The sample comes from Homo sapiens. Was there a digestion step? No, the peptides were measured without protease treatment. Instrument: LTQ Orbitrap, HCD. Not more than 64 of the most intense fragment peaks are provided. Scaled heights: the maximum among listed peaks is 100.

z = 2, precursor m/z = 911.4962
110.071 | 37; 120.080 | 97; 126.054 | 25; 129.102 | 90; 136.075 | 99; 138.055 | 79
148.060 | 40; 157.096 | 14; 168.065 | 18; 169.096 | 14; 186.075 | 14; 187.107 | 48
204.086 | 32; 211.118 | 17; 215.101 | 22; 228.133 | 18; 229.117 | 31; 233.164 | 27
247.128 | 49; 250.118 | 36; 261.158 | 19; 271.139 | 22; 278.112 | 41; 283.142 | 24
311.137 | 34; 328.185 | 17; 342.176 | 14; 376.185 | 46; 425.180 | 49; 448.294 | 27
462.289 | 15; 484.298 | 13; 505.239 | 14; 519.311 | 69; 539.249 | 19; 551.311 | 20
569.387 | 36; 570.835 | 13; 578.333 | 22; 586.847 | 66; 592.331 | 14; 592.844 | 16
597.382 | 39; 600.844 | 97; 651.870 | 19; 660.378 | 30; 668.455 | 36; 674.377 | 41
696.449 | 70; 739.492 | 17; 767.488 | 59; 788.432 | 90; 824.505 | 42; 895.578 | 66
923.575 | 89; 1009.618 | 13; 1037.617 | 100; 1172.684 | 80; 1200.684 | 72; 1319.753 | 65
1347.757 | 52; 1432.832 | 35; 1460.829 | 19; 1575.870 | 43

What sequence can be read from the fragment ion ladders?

Converting the precursor at m/z 911.4962 (2+) to neutral mass gives 1820.978 Da.

b ladder from the N-terminus, baseline proton = 1.007:
b(n) 484.298: +483.291 = an open gap
b(n) 597.382: +113.084 = L/I
b(n) 696.449: +99.067 = V
b(n) 767.488: +71.039 = A
b(n) 824.505: +57.017 = G
b(n) 923.575: +99.070 = V
b(n) 1037.617: +114.042 = N
b(n) 1200.684: +163.067 = Y
b(n) 1347.757: +147.073 = F
b(n) 1460.829: +113.072 = L/I
b(n) 1575.870: +115.041 = D
Delta (MH+ - H2O - last b): 228.10 = possibly D + L/I, or E + V, or M + P, or N + N

Combined: [483.291 Da]LVAGVNYFLD[228.10 Da]. These steps give only the mass of each gap. Mass does not tell L from I, so L stands for either.

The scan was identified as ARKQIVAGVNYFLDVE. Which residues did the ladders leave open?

483.291: ARKQ, 483.292 by calculation
228.10: VE, 228.111 by calculation
The whole peptide comes to 1820.978 Da, against 1820.978 measured.

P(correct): 99%
Matched peaks:
m/z 148.060: y1
m/z 247.128: y2
m/z 484.298: b4
m/z 597.382: b5
m/z 696.449: b6
m/z 767.488: b7
m/z 824.505: b8
m/z 923.575: b9
m/z 462.289: b9²⁺
m/z 1037.617: b10
m/z 519.311: b10²⁺
m/z 1200.684: b11
m/z 600.844: b11²⁺
m/z 1347.757: b12
m/z 674.377: b12²⁺
m/z 1460.829: b13
m/z 1575.870: b14
m/z 788.432: b14²⁺
m/z 229.117: y2-H2O
m/z 211.118: b2-NH3
m/z 592.331: b11-NH3²⁺
m/z 569.387: a5
m/z 668.455: a6
m/z 739.492: a7
m/z 895.578: a9
m/z 1009.618: a10
m/z 1172.684: a11
m/z 1319.753: a12
m/z 1432.832: a13
m/z 129.102: internal GV-CO
m/z 157.096: internal GV
m/z 187.107: internal DV-CO
m/z 215.101: internal DV
m/z 228.133: internal VAG
m/z 233.164: internal FL-CO
m/z 250.118: internal NY-CO
m/z 261.158: internal FL
m/z 271.139: internal GVN
m/z 278.112: internal NY
m/z 283.142: internal YF-CO
m/z 311.137: internal YF
m/z 328.185: internal LDV
m/z 342.176: internal AGVN
m/z 376.185: internal FLD
m/z 425.180: internal NYF
m/z 539.249: internal YFLD
m/z 120.080: imm(F)
m/z 136.075: imm(Y)